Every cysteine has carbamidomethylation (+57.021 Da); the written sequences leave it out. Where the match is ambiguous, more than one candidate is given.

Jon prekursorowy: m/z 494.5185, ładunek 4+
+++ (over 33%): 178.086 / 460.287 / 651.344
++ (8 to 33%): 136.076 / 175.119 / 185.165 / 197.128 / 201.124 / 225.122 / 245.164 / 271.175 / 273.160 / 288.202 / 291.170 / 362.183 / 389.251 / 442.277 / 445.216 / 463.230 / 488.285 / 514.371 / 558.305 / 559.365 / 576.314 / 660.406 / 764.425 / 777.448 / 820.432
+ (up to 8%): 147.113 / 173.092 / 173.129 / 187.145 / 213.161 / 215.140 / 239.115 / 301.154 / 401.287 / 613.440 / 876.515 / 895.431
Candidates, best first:
1. SLHTLFGDK(+43.01)LCTVATLR, 20%
2. (+43.01)-SLHTLFGDKLCTVATLR, 15%
What each peak is for the leading candidate:
m/z 460.287: y4+
m/z 389.251: y3+
m/z 175.119: y1+
m/z 820.432: y7+
m/z 288.202: y2+
m/z 442.277: y4-H2O+
m/z 201.124: b2+
m/z 559.365: y5+
m/z 660.406: y6+
m/z 271.175: y2-NH3+
m/z 173.129: a2+

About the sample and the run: Sample: Homo sapiens. Sample details: material: wound fluid; clinical group: fingertip amputation wound; treatment: silicone finger cap. For digestion, trypsin was used. Which instrument? Q Exactive HF.